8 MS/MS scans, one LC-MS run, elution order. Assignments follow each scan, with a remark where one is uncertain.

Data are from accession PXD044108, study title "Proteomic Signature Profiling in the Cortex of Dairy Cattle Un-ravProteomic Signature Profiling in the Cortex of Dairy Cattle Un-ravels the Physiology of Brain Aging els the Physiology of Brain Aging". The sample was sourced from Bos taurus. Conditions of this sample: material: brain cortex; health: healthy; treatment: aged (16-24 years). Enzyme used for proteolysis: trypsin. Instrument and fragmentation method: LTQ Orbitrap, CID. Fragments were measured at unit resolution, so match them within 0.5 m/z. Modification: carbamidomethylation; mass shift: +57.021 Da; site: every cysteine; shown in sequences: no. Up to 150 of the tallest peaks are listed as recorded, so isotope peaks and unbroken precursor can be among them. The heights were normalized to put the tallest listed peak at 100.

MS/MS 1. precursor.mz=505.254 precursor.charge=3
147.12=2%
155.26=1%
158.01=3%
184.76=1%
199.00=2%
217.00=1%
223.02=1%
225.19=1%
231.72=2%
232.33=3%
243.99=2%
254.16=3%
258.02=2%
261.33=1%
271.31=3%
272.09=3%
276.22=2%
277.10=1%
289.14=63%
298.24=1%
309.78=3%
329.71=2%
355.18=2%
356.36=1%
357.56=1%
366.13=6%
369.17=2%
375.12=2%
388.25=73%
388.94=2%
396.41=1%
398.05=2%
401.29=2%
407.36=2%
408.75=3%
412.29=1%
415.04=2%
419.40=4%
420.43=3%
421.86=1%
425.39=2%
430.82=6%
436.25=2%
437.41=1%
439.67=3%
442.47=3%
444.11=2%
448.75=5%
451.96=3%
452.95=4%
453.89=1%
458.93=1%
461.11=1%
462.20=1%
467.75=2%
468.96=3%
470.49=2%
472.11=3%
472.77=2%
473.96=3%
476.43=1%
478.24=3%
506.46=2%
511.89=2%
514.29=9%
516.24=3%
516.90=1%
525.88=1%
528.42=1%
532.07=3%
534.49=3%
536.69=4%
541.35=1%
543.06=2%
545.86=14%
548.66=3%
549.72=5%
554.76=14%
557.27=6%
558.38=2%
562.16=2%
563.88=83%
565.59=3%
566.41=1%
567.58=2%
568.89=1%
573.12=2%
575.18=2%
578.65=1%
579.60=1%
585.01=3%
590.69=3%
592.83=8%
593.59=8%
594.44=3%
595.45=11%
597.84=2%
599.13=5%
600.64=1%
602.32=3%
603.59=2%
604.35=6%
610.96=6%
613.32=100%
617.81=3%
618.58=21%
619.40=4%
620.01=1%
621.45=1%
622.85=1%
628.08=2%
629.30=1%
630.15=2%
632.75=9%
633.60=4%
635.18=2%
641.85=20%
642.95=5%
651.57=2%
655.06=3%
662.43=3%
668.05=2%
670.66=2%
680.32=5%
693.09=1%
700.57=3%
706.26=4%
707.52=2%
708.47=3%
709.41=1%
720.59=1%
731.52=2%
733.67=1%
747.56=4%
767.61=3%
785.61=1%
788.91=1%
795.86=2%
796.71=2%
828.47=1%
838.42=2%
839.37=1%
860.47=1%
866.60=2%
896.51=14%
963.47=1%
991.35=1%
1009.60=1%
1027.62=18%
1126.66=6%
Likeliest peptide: RSYVSSSEMVVGGR 99%
Mods: none | Elemental formula: C62H104N20O22S | Bonds covered: 9 of 13 | Observed mass: 1512.740 Da
Peak annotations: y2 at 232.33, y3 at 289.14, y4 at 388.25, b3 at 407.36, b9++ at 514.29, y11++ or b10-H2O++ at 554.76, b10++ at 563.88, b5 at 593.59, b5 13C at 594.44, b11++ at 613.32, y6 at 618.58, y6 13C at 619.40, b12-H2O++ at 632.75, b12++ at 641.85, b6 at 680.32, y7 at 747.56, b8 at 896.51, b9 at 1027.62, b10 at 1126.66

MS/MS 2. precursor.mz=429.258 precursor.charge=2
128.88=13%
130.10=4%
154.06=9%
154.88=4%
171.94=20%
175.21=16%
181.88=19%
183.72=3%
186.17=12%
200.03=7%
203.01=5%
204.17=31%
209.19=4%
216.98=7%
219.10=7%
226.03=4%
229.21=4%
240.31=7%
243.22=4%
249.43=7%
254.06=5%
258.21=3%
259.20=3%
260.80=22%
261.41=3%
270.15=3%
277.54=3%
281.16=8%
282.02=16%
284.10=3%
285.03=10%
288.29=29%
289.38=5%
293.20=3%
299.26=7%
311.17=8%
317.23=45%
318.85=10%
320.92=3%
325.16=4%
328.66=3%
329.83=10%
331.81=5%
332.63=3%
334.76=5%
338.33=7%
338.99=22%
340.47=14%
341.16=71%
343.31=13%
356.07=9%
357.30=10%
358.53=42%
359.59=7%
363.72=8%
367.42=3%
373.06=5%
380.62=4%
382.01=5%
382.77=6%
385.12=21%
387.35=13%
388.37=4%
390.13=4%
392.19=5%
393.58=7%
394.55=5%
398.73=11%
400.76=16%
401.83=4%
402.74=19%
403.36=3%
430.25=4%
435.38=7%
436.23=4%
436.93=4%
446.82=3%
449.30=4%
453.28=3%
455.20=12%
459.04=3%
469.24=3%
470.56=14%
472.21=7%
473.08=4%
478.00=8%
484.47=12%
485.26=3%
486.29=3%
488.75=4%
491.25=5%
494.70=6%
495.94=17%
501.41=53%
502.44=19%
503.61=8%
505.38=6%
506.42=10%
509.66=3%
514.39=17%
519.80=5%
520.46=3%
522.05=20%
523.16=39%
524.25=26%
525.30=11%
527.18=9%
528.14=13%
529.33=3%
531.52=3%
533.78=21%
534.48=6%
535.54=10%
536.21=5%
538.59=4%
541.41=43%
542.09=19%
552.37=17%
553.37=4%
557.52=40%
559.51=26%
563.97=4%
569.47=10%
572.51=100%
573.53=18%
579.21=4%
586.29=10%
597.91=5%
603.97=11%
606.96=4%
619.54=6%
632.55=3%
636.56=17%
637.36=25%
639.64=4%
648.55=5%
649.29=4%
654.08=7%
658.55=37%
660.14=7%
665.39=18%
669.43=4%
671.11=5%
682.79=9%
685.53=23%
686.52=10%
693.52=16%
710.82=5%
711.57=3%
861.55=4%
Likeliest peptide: QAVELLGK 30%
Observed mass: 856.501 Da
Peak annotations: y2-H2O at 186.17, y2 at 204.17, y3 at 317.23, y6++ at 329.83, b5 at 541.41, y5 at 559.51, b6-NH3 at 637.36, y6 at 658.55, b7-H2O at 693.52

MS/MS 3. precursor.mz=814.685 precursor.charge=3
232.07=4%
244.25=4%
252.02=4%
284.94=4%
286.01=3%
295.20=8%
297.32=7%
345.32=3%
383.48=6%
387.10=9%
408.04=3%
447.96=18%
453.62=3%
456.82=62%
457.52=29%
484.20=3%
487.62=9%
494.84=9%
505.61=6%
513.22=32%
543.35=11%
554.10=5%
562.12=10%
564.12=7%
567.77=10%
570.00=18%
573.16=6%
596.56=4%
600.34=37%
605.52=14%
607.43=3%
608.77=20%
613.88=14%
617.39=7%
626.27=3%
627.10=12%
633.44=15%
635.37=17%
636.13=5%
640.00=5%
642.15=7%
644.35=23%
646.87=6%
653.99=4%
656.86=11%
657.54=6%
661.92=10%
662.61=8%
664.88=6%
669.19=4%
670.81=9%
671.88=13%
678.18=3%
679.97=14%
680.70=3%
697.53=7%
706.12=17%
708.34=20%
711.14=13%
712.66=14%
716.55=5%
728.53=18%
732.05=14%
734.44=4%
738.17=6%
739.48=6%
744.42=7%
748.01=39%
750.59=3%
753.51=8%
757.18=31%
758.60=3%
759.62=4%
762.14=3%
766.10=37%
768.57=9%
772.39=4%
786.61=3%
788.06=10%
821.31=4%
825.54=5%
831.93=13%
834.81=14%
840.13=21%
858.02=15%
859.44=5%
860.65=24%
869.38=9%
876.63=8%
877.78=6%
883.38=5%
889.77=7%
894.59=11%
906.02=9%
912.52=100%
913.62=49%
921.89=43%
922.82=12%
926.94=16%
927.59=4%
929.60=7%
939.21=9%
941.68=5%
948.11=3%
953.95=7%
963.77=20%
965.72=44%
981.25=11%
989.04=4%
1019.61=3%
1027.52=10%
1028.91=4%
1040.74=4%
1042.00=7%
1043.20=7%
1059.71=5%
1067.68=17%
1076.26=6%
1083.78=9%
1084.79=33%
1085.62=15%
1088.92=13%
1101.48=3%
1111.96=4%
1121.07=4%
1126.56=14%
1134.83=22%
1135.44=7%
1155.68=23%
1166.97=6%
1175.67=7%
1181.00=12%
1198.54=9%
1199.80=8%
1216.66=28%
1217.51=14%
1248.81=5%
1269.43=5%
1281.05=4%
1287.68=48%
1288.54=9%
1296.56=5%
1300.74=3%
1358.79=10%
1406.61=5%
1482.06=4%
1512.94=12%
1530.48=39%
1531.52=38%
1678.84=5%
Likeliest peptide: DSDSWDQGHGMAAGDPSQSPAGLR 90%
Mods: none | Elemental formula: C99H148N32O39S | Bonds covered: 12 of 23 | From protein: Rabphilin-3A (RPH3A, Q06846) | Taxon: Bos taurus | Observed mass: 2441.033 Da
Peak annotations: y3 at 345.32, y9++ at 456.82, y5 at 513.22, y6 at 600.34, b11++ at 608.77, y13++ at 613.88, b12-H2O++ at 635.37, b12++ at 644.35, b14++ or y15++ at 708.34, y7 at 728.53, b15++ at 766.10, b17++ at 858.02, y18++ at 869.38, y9-H2O at 894.59, y9 at 912.52, y9 13C at 913.62, b18++ at 921.89, b19++ at 965.72, y20++ at 1019.61, y10 at 1027.52, y11 at 1084.79, b23++ at 1134.83, y12 at 1155.68, b11-H2O at 1198.54, b11 at 1216.66, b11 13C at 1217.51, b12 at 1287.68, b12 13C at 1288.54, b13 at 1358.79, b15 at 1530.48, b15 13C at 1531.52

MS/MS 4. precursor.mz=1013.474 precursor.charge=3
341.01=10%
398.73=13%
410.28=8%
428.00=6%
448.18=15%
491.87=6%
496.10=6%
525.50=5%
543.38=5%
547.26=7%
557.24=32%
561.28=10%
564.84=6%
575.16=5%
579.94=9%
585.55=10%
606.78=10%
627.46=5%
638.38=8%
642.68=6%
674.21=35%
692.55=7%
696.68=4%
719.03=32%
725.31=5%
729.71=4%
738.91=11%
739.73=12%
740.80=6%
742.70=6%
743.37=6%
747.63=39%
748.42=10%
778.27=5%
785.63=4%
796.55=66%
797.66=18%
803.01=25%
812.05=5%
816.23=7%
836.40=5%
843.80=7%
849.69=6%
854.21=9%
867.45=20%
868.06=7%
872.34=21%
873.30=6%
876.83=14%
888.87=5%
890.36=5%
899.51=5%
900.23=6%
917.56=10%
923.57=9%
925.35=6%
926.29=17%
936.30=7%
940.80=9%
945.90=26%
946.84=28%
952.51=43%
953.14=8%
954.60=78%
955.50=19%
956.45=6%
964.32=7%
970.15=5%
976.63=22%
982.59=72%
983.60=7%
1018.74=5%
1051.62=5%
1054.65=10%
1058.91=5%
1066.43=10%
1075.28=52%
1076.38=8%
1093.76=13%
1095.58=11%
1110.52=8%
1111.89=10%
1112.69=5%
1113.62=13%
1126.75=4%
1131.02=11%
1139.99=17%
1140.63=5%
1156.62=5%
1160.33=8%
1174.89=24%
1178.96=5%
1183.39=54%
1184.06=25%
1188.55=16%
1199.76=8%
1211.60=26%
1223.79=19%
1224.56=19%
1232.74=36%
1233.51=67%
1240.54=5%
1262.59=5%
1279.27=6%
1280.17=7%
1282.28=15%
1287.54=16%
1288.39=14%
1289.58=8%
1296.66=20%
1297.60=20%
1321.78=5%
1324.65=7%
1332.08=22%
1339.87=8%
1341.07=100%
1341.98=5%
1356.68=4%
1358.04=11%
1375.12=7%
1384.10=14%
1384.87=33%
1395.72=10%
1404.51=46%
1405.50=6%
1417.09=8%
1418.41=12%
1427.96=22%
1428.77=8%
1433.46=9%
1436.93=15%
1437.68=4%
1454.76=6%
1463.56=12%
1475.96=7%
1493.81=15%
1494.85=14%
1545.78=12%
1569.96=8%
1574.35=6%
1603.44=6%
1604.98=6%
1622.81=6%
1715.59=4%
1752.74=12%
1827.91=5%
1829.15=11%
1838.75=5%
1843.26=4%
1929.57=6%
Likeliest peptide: [Acetyl]-AASSSEVSEIKGVEEGPQTQGEGPGHSEGR 99%
Mods: acetylation on the N-terminus | Elemental formula: C123H196N38O52 | Bonds covered: 23 of 29 | From protein: PAXIP1 associated glutamate rich protein 1 (PRRT2, A0AAA9TQS6) | Taxon: Bos taurus | Observed mass: 3037.400 Da
Peak annotations: y4 at 448.18, b6-H2O at 557.24, y5 at 585.55, b7 at 674.21, y14++ at 719.03, b8-H2O at 743.37, y15++ at 747.63, y8 at 796.55, y8 13C at 797.66, y16++ at 812.05, y17++ at 876.83, b9 at 890.36, y27+++ at 923.57, y9 at 925.35, y18++ at 926.29, y28+++ at 952.51, y19++ at 954.60, y10 at 982.59, y10 13C at 983.60, y20++ at 1018.74, y21++ at 1075.28, y11 at 1110.52, y22++ at 1139.99, y23++ at 1183.39, b12 at 1188.55, y12 at 1211.60, y24-H2O++ at 1223.79, y24++ at 1232.74, y13-H2O at 1321.78, b27++ or y13 at 1339.87, y26++ at 1341.07, y27++ at 1384.10, b28++ at 1404.51, y28++ at 1427.96, y14 at 1436.93, y29++ at 1463.56, y15 at 1493.81, y15 13C at 1494.85, b15 at 1545.78, y16 at 1622.81, b18 at 1827.91

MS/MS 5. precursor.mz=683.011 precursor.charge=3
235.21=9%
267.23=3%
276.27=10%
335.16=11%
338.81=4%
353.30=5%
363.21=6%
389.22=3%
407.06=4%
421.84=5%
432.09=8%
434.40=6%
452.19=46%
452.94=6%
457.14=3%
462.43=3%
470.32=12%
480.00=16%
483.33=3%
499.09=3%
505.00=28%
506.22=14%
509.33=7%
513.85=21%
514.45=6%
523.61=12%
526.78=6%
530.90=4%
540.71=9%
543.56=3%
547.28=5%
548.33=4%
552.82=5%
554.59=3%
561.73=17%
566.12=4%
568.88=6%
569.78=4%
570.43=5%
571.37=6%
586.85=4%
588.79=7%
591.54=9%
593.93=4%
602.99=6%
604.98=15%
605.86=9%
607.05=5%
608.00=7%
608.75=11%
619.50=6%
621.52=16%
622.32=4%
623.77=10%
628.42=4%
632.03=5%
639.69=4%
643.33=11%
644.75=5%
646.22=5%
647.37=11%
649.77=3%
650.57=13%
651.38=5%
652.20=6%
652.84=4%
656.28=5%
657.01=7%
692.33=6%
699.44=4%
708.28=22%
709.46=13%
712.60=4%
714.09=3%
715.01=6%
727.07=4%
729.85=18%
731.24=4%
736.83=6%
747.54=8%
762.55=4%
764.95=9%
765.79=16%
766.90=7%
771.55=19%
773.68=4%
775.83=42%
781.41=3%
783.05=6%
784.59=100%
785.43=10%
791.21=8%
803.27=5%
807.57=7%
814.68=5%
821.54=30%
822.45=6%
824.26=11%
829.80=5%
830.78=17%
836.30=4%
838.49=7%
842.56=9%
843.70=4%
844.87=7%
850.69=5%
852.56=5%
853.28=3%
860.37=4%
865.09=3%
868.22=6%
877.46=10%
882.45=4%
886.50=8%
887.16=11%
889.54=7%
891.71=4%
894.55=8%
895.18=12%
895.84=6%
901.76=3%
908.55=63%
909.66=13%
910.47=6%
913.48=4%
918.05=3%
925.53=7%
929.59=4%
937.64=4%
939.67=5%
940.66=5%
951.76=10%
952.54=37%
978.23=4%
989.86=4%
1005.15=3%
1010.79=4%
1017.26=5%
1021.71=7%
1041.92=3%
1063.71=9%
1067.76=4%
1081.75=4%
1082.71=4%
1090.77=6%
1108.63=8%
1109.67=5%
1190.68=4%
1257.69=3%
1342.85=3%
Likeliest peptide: not identified
Observed mass: 2046.011 Da

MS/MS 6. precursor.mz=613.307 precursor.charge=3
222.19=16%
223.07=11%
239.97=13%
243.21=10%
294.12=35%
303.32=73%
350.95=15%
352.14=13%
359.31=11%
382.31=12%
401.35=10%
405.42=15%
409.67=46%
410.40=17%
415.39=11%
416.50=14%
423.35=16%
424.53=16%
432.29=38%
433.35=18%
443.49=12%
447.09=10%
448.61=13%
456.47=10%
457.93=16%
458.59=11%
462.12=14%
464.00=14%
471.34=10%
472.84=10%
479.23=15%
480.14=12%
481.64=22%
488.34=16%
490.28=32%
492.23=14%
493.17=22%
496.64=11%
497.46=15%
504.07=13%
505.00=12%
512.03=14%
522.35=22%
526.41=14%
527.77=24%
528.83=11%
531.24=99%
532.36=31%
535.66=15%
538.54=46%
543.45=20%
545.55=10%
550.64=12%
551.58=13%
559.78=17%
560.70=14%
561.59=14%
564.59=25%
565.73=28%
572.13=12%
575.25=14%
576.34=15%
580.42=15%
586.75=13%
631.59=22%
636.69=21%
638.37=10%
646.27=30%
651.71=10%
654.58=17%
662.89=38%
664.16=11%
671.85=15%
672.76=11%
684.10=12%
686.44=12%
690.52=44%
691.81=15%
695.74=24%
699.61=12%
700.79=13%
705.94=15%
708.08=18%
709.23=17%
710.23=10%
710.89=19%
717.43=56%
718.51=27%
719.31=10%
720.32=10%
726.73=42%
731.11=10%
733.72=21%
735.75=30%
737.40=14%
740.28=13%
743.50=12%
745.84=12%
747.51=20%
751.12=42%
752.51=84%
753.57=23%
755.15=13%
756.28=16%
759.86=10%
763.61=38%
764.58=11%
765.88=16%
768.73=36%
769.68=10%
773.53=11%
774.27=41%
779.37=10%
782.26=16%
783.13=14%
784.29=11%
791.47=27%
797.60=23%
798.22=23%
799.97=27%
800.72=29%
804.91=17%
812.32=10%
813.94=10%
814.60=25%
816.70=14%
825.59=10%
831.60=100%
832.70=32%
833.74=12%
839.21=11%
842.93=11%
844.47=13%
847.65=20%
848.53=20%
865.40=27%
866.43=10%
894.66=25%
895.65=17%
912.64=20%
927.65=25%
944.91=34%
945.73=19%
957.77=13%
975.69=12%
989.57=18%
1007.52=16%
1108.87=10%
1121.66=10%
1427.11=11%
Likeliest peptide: [Gln->pyro-Glu]-QKEQEHMINWVEKR 99%
Mods: cyclisation to pyroglutamate on the N-terminus | Elemental formula: C80H124N24O24S | Bonds covered: 10 of 13 | From protein: ATP synthase peripheral stalk subunit b, mitochondrial (ATP5PB, P13619) | Taxon: Bos taurus | Observed mass: 1836.899 Da
Peak annotations: y2 at 303.32, y3 at 432.29, y7++ at 472.84, b4 at 497.46, y4 at 531.24, y4 13C at 532.36, y8++ at 538.54, b9++ at 561.59, b10++ at 654.58, y5 at 717.43, y5 13C at 718.51, y11++ at 735.75, b6 at 763.61, b6 13C at 764.58, b12++ at 768.73, y12++ at 799.97, y6 at 831.60, b8 at 1007.52, b9 at 1121.66

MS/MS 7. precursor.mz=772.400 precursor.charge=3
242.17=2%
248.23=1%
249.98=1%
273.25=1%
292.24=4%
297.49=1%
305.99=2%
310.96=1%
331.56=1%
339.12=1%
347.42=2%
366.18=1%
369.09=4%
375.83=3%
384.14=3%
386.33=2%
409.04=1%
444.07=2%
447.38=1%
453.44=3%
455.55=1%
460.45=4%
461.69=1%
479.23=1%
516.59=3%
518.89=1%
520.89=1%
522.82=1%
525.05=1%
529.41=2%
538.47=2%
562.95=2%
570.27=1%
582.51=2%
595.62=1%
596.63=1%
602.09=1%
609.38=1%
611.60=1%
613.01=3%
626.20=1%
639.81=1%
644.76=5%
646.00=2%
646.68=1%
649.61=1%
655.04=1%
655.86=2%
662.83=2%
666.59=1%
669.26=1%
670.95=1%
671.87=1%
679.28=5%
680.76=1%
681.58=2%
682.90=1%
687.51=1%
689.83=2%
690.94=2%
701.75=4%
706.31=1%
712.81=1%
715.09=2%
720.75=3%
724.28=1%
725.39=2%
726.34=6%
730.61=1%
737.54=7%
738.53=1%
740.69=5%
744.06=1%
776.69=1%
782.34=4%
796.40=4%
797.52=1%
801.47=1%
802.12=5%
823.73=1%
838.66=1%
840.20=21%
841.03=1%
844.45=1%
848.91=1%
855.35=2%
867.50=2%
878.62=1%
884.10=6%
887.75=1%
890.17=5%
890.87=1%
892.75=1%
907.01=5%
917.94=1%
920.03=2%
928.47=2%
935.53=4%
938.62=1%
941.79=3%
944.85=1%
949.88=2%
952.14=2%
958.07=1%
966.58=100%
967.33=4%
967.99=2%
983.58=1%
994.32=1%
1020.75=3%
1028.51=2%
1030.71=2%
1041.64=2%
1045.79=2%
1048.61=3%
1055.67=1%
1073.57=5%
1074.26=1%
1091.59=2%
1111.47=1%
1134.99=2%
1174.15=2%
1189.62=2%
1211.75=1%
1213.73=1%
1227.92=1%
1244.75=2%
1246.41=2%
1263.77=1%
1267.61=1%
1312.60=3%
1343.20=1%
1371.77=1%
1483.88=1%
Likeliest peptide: AALQPGVSPPAYDEPEAPRPPR 99%
Mods: none | Elemental formula: C103H159N29O32 | Bonds covered: 5 of 21 | From protein: Brevican core protein (BCAN, A4IF65) | Taxon: Bos taurus | Observed mass: 2314.178 Da
Peak annotations: y3 at 369.09, b4 at 384.14, b14-H2O++ at 689.83, y14++ at 796.40, y15++ at 840.20, y18++ at 966.58, y9 at 1048.61

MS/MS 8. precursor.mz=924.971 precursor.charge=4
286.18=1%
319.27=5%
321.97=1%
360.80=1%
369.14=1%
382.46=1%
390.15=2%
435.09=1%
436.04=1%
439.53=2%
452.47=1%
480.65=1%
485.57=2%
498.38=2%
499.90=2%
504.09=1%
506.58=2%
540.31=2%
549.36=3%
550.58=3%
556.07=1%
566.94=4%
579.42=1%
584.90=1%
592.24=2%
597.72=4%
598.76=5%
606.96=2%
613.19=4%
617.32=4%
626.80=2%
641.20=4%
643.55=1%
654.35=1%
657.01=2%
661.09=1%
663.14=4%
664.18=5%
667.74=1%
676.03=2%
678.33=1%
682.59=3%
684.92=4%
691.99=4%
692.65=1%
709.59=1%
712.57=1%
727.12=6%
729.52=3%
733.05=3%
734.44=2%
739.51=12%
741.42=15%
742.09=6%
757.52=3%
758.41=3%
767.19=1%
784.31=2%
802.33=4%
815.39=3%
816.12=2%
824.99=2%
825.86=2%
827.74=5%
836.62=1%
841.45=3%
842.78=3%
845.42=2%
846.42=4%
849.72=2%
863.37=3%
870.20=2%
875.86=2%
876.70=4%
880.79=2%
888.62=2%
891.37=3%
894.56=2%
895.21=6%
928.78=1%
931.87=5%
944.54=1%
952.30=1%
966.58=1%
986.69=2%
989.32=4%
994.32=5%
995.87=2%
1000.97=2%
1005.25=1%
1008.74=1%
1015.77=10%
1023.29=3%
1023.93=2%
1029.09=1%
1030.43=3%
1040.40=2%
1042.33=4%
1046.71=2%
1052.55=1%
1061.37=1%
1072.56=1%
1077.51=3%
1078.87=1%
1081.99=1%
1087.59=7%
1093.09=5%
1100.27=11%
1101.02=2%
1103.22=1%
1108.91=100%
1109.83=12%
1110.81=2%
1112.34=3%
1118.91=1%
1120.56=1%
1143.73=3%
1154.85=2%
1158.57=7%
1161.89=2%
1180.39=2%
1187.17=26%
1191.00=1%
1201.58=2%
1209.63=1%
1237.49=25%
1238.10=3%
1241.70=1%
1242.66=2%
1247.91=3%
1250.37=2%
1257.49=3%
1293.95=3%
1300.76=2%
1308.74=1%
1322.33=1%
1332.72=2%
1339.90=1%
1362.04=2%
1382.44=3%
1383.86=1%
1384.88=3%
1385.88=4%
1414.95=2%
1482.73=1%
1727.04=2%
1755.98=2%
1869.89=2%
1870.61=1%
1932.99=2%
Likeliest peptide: AIHIALDCCGLTGVPEQFLTDTCPPKNLIDSLK 90%
Mods: only the fixed ones | Elemental formula: C161H262N42O51S3 | Bonds covered: 6 of 32 | From protein: CD9 antigen (CD9, P30932) | Taxon: Bos taurus | Observed mass: 3695.855 Da
Peak annotations: b13++ at 691.99, y19+++ at 739.51, b14++ at 741.42, y7 at 802.33, y19++ at 1108.91, y22++ at 1237.49, y23++ at 1293.95, y12 at 1385.88